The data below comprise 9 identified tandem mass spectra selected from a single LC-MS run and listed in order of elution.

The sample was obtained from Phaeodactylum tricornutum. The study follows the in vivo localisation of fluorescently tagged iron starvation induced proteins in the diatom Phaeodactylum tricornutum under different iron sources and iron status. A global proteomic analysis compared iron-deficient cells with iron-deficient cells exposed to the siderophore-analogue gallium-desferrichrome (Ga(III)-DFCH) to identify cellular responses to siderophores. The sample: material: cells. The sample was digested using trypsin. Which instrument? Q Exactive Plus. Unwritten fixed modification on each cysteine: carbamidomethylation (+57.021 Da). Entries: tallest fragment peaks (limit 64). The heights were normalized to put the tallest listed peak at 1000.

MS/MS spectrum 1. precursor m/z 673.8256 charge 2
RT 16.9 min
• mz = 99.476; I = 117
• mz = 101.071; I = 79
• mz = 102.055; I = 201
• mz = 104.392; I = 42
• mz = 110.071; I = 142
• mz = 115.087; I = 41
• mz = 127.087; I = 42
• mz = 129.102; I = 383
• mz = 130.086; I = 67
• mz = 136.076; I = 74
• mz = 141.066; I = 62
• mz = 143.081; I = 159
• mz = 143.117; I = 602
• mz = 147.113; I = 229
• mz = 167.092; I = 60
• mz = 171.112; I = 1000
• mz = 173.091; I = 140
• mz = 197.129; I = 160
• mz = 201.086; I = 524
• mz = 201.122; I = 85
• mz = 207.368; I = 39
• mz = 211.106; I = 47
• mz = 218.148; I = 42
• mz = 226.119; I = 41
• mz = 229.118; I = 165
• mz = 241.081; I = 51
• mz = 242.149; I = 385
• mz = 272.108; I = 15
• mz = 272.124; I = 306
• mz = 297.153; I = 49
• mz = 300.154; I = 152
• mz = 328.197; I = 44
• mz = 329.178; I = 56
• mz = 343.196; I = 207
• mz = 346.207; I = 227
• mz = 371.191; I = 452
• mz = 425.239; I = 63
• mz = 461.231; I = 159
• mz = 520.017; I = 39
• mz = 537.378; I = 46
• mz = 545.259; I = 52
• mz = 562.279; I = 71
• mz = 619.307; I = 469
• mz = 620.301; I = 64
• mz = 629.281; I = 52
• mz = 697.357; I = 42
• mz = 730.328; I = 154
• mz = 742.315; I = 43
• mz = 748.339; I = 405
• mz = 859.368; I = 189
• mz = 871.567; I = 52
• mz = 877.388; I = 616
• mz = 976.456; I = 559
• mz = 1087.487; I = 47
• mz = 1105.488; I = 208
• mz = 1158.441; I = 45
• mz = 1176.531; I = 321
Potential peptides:
1. VAAEVEEGTDQAK	99%
Mods: none
Elemental formula: C55H91N15O24
Explained intensity: 87%
Protein match: MI domain-containing protein (PHATRDRAFT_50049, B7GCR5)
Species: Phaeodactylum tricornutum
Marked peaks: 147.113 y1, 218.148 y2, 346.207 y3, 461.231 y4, 562.279 y5, 619.307 y6, 748.339 y7, 877.388 y8, 976.456 y9, 1105.488 y10, 1176.531 y11, 171.112 b2, 242.149 b3, 371.191 b4, 129.102 y1-H2O, 130.086 y1-NH3, 201.122 y2-NH3, 328.197 y3-H2O, 329.178 y3-NH3, 545.259 y5-NH3, 730.328 y7-H2O, 859.368 y8-H2O, 1087.487 y10-H2O, 143.117 a2, 343.196 a4, 115.087 AA-CO internal, 143.081 AA internal, 173.091 AE-CO internal, 201.086 AE internal, 211.106 EV-H2O internal, 229.118 EV internal, 272.124 AAE internal, 300.154 AEV internal, 101.071 immonium Q, 102.055 immonium E

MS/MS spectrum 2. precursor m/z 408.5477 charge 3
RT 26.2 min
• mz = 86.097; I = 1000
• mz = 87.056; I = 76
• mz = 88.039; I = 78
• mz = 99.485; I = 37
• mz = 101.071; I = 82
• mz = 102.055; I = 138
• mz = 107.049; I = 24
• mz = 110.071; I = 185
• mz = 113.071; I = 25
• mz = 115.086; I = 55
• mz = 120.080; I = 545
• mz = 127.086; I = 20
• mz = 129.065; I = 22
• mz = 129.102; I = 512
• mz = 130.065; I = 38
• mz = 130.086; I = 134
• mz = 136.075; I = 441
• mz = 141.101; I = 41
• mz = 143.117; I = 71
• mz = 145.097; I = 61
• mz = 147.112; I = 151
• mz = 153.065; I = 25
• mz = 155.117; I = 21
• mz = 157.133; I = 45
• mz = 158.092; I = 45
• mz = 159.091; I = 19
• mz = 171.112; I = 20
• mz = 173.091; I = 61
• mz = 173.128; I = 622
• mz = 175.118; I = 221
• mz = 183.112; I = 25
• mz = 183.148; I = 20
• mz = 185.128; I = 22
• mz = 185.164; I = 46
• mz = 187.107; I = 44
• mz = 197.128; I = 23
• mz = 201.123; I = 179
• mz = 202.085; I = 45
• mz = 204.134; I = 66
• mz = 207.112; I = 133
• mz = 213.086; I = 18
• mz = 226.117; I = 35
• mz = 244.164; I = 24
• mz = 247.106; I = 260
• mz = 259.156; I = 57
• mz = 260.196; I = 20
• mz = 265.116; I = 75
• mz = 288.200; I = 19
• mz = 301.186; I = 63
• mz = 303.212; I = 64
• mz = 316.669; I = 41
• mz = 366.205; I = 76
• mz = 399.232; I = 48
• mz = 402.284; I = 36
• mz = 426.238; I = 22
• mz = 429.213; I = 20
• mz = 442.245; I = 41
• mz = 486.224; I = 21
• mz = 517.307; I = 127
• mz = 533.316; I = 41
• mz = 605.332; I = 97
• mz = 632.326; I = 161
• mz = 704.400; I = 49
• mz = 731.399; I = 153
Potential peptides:
1. EYSIVDDRVK	99%
Mods: none
Elemental formula: C53H86N14O19
Explained intensity: 45%
Marked peaks: 147.112 y1, 402.284 y3, 517.307 y4, 259.156 y4++, 632.326 y5, 316.669 y5++, 731.399 y6, 366.205 y6++, 129.102 y1-H2O, 130.086 y1-NH3, 102.055 a1, 265.116 a2, 86.097 immonium L/I, 88.039 immonium D, 136.075 immonium Y

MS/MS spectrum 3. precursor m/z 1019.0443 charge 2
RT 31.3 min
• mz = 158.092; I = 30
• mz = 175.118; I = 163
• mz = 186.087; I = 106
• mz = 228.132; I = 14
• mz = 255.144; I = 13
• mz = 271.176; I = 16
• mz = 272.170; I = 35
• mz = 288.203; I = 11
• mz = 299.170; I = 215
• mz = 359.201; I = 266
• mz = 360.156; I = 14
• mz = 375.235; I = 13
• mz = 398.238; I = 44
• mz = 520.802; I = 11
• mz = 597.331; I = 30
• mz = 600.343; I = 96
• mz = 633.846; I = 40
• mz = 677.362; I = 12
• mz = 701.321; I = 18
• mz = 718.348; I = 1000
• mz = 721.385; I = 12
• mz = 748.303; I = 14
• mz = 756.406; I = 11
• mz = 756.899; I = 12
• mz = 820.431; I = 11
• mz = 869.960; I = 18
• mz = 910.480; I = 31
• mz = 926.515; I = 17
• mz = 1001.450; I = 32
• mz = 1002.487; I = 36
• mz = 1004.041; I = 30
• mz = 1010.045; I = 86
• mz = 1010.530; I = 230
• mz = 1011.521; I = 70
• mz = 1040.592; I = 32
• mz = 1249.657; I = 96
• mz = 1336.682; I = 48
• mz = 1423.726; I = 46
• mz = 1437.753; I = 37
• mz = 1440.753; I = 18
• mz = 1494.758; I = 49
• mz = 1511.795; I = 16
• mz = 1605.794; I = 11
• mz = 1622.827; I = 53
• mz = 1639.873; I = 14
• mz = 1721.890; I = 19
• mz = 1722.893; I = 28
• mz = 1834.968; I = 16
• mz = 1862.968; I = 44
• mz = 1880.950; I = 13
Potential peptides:
1. NAIVQASSPELGNRPQSIR	99%
Mods: none
Elemental formula: C85H145N29O29
Explained intensity: 52%
Protein match: ATP-dependent zinc metalloprotease FtsH (ftsH, A0A6B9XNC3)
Species: Phaeodactylum tricornutum
Marked peaks: 175.118 y1, 288.203 y2, 375.235 y3, 600.343 y5, 1040.592 y9, 520.802 y9++, 633.846 y11++, 677.362 y12++, 1440.753 y13, 1511.795 y14, 756.406 y14++, 1639.873 y15, 820.431 y15++, 869.960 y16++, 926.515 y17++, 186.087 b2, 299.170 b3, 398.238 b4, 597.331 b6, 1437.753 b14, 1862.968 b18, 910.480 y8-NH3, 1249.657 y11-NH3, 1336.682 y12-NH3, 1423.726 y13-NH3, 1494.758 y14-NH3, 1622.827 y15-NH3, 1721.890 y16-NH3, 1834.968 y17-NH3, 158.092 a2, 271.176 a3, 1010.045 parent-H2O++, 1010.530 parent-NH3++, 228.132 VQ internal, 1722.893 y16-NH3 isotope

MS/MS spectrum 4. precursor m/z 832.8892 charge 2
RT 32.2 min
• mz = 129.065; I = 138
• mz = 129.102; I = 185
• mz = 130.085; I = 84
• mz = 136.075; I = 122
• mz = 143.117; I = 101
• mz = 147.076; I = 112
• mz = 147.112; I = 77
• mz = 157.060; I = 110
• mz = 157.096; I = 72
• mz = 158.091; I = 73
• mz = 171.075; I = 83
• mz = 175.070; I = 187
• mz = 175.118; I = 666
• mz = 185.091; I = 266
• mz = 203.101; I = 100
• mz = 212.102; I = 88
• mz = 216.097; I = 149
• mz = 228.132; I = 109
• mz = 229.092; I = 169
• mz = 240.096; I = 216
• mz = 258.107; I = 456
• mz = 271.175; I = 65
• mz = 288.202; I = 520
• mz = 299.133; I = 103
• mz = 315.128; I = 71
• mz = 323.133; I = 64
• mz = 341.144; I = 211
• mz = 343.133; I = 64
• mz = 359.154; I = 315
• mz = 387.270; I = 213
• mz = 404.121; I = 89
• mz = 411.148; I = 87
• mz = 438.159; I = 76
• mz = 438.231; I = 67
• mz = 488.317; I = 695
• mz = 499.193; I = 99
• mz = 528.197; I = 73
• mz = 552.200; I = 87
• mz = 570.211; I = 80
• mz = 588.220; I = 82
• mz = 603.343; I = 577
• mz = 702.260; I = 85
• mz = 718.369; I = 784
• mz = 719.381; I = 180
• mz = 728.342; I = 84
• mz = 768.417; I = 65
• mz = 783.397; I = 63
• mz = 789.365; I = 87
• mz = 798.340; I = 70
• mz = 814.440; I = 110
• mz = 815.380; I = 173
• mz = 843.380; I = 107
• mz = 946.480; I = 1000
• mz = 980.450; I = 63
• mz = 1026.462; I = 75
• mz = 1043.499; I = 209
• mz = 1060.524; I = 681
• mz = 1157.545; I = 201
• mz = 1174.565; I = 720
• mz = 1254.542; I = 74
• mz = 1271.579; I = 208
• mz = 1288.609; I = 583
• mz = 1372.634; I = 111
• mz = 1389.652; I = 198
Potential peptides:
1. SSTTNNNLDDDTVLR	99%
Mods: none
Elemental formula: C65H109N21O30
Explained intensity: 76%
Protein match: Transmembrane protein (PTTT1_LOCUS18944, A0A8J9SUI1)
Species: Phaeodactylum tricornutum
Marked peaks: 175.118 y1, 288.202 y2, 387.270 y3, 488.317 y4, 603.343 y5, 718.369 y6, 946.480 y8, 1060.524 y9, 1174.565 y10, 1288.609 y11, 1389.652 y12, 789.365 y14++, 175.070 b2, 158.091 y1-NH3, 271.175 y2-NH3, 815.380 y7-H2O, 1043.499 y9-NH3, 1157.545 y10-NH3, 1271.579 y11-NH3, 1372.634 y12-NH3, 157.060 b2-H2O, 258.107 b3-H2O, 359.154 b4-H2O, 588.220 b6-NH3, 702.260 b7-NH3, 147.076 a2, 185.091 TT-H2O internal, 203.101 TT internal, 216.097 TN internal, 228.132 NL internal, 229.092 NN internal, 343.133 NNN internal

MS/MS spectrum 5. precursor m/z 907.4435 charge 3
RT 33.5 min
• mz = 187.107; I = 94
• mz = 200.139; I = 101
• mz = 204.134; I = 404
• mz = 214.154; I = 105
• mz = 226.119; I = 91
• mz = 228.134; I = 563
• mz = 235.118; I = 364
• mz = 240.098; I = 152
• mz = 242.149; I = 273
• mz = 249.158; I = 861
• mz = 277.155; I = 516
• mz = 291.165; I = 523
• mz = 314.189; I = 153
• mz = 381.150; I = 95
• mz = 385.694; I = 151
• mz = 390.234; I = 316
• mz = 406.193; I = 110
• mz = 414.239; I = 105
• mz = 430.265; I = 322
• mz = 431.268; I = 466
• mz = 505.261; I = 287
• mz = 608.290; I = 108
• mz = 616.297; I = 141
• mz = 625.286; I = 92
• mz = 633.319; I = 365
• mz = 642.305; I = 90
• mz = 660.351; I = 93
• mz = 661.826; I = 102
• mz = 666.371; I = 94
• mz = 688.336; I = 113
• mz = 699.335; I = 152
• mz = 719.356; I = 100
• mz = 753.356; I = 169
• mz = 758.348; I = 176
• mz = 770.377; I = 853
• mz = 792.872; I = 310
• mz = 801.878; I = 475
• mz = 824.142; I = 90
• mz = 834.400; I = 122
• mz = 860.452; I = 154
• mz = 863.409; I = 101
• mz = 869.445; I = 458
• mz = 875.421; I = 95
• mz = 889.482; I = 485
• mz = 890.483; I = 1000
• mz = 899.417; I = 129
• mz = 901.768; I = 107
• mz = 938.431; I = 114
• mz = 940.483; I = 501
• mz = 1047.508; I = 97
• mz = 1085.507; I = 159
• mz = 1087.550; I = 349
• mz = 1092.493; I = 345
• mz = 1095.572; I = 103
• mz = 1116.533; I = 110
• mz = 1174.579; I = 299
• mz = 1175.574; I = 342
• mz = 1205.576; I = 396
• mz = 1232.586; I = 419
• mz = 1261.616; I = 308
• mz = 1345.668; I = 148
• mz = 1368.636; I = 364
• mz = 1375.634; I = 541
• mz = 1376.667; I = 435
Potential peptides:
1. LYEQGKDVNGAGINSSFAVHQDVSGK	99%
Mods: none
Elemental formula: C117H182N34O41
Explained intensity: 53%
Marked peaks: 204.134 y2, 291.165 y3, 390.234 y4, 505.261 y5, 633.319 y6, 770.377 y7, 385.694 y7++, 869.445 y8, 940.483 y9, 1087.550 y10, 1174.579 y11, 1261.616 y12, 688.336 y13++, 277.155 b2, 406.193 b3, 834.400 b7, 1047.508 b9, 1175.574 b11, 1232.586 b12, 1345.668 b13, 187.107 y2-NH3, 616.297 y6-NH3, 753.356 y7-NH3, 608.290 b12-NH3++, 249.158 a2, 901.768 parent-NH3+++, 200.139 IN-CO internal, 228.134 IN internal, 242.149 AGI internal, 381.150 HQD internal

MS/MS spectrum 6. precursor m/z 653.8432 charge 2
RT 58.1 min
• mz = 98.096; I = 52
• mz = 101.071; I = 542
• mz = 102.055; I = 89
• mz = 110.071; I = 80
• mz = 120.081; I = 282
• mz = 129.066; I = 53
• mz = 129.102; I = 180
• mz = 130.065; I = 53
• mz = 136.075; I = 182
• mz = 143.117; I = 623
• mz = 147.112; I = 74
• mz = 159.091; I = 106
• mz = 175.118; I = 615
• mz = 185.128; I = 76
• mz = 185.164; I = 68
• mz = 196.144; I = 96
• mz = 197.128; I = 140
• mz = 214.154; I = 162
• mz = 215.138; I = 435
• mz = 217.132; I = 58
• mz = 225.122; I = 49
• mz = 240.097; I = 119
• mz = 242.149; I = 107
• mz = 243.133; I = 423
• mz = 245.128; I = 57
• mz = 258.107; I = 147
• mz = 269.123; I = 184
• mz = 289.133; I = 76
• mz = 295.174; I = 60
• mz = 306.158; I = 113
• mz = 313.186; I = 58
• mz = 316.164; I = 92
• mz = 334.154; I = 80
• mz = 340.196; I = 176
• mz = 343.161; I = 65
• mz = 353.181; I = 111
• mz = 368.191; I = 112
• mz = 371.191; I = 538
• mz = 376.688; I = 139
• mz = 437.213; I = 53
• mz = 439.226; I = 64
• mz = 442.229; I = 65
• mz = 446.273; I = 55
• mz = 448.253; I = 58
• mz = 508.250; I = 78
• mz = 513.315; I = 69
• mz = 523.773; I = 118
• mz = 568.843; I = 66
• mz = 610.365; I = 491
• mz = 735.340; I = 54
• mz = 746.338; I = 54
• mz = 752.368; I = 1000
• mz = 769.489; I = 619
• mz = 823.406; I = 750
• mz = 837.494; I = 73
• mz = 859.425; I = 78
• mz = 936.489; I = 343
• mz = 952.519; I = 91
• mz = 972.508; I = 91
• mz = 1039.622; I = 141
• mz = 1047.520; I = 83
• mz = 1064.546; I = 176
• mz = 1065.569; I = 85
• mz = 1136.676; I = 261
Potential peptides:
1. LEQIAPFAFDR	99%
Mods: none
Elemental formula: C61H91N15O17
Explained intensity: 58%
Protein match: 2-oxoglutarate dehydrogenase, mitochondrial (PTTT1_LOCUS17809, A0A8J9X2L8)
Species: Phaeodactylum tricornutum
Marked peaks: 175.118 y1, 437.213 y3, 508.250 y4, 752.368 y6, 376.688 y6++, 823.406 y7, 936.489 y8, 1064.546 y9, 243.133 b2, 371.191 b3, 735.340 y6-NH3, 1047.520 y9-NH3, 523.773 y9-H2O++, 225.122 b2-H2O, 353.181 b3-H2O, 215.138 a2, 185.128 IA internal, 214.154 QI-CO internal, 217.132 PF-CO internal, 240.097 EQ-H2O internal, 242.149 QI internal, 245.128 PF internal, 258.107 EQ internal, 313.186 QIA internal, 316.164 APF internal, 442.229 EQIA internal, 101.071 immonium Q, 102.055 immonium E, 120.081 immonium F

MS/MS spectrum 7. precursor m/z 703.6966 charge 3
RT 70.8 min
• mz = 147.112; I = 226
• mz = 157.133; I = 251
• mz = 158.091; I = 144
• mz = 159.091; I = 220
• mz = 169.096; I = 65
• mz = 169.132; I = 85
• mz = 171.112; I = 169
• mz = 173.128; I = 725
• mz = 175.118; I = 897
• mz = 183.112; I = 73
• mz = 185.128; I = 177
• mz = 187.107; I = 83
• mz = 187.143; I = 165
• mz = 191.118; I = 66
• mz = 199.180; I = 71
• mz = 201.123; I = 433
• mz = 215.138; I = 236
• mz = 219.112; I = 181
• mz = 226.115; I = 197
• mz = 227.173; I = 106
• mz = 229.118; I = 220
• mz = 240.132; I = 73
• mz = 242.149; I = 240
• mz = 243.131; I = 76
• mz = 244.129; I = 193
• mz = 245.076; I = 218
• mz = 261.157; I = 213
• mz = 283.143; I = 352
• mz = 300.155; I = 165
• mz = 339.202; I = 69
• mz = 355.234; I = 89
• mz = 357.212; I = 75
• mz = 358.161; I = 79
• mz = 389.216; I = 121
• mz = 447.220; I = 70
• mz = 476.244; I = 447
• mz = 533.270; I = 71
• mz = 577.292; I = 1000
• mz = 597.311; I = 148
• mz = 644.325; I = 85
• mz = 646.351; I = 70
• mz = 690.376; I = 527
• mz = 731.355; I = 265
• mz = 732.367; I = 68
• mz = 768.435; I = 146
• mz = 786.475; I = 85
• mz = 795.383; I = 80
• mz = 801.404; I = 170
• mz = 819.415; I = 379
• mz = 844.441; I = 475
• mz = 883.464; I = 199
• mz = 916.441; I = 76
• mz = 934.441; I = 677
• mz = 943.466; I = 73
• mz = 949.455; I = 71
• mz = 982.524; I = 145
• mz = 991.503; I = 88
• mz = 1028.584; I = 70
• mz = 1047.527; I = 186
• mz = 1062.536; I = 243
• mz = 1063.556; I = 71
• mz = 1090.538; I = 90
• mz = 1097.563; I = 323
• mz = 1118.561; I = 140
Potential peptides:
1. SLSEKDAIFALDELTSVDR	99%
Mods: none
Elemental formula: C91H149N23O34
Explained intensity: 72%
Protein match: Heterogeneous nuclear ribonucleoprotein Q acidic domain-containing protein (PTTT1_LOCUS44800, A0A8J9TKT4)
Species: Phaeodactylum tricornutum
Marked peaks: 175.118 y1, 389.216 y3, 476.244 y4, 577.292 y5, 690.376 y6, 819.415 y7, 934.441 y8, 1047.527 y9, 1118.561 y10, 201.123 b2, 731.355 b7, 844.441 b8, 991.503 b9, 1062.536 b10, 158.091 y1-NH3, 801.404 y7-H2O, 916.441 y8-H2O, 183.112 b2-H2O, 173.128 a2, 157.133 AI-CO internal, 169.096 SV-H2O internal, 185.128 AI internal, 187.107 SV internal, 187.143 LT-CO internal, 191.118 FA-CO internal, 215.138 LT internal, 219.112 FA internal, 229.118 LD internal, 243.131 EL internal, 244.129 KD internal, 245.076 DE internal, 261.157 IF internal, 300.155 DAI internal, 358.161 LDE internal, 447.220 DAIF internal

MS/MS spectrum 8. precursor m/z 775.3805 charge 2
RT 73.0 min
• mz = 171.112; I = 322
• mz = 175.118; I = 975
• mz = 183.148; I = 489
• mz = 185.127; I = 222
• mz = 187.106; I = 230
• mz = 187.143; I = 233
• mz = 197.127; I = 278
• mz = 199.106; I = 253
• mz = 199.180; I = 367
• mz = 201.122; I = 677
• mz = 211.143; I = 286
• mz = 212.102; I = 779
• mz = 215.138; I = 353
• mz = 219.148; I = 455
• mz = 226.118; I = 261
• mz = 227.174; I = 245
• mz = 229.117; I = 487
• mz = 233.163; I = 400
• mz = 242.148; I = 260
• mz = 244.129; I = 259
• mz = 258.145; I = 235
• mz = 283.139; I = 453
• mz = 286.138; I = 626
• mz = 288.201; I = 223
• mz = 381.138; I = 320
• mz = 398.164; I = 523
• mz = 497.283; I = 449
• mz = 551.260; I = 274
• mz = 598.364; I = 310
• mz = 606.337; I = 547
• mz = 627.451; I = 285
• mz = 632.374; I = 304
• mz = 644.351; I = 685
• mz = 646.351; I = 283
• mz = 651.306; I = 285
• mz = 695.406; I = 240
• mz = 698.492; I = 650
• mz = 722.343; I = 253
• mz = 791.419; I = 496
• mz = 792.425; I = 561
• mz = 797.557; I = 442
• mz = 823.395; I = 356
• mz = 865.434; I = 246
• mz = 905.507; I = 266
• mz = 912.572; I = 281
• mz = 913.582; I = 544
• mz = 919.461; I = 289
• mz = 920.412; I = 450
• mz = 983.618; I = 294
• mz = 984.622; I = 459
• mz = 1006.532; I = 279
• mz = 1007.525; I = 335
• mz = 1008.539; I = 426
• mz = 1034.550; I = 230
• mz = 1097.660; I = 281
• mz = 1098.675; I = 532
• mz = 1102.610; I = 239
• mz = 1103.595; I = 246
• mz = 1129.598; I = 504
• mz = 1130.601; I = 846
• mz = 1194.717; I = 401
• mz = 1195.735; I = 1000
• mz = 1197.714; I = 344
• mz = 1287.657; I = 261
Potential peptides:
1. DLGACELFPQMLR	99%
Mods: only the fixed ones
Elemental formula: C67H108N18O20S2
Explained intensity: 17%
Protein match: Coatomer subunit beta' (COPbeta2, B7FZS9)
Species: Phaeodactylum tricornutum
Marked peaks: 175.118 y1, 288.201 y2, 644.351 y5, 791.419 y6, 229.117 b2, 286.138 b3, 201.122 a2, 258.145 a3

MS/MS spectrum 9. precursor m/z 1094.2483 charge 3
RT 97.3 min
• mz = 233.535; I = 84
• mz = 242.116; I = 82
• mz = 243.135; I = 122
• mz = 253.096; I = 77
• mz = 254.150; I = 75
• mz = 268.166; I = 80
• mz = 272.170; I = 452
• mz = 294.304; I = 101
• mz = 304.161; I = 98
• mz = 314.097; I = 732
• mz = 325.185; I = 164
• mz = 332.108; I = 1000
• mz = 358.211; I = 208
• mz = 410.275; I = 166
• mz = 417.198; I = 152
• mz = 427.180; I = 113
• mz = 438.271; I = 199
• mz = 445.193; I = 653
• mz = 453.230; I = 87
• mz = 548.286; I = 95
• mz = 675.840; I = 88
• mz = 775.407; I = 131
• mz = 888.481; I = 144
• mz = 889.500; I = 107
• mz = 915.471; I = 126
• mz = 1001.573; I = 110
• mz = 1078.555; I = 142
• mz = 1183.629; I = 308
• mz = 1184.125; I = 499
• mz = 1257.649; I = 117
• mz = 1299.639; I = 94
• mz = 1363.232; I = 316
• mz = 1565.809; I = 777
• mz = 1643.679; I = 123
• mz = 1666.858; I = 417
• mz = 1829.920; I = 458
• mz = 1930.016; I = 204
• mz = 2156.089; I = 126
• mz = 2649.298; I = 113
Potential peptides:
1. DSEILPLFPLGGIVYTPNSEHILNIFEPR	90%
Mods: none
Elemental formula: C153H234N36O44
Explained intensity: 79%
Protein match: Lon N-terminal domain-containing protein (PTTT1_LOCUS37390, A0A8J9X6G6)
Species: Phaeodactylum tricornutum
Marked peaks: 272.170 y2, 548.286 y4, 775.407 y6, 888.481 y7, 1001.573 y8, 1565.809 y13, 1666.858 y14, 1829.920 y15, 2156.089 y19, 1078.555 y19++, 1183.629 y21++, 332.108 b3, 445.193 b4, 915.471 b8, 314.097 b3-H2O, 427.180 b4-H2O, 417.198 a4, 243.135 EI internal, 268.166 PLG internal, 325.185 PLGG internal, 358.211 PLF internal, 438.271 PLGGI internal, 1184.125 y21++ isotope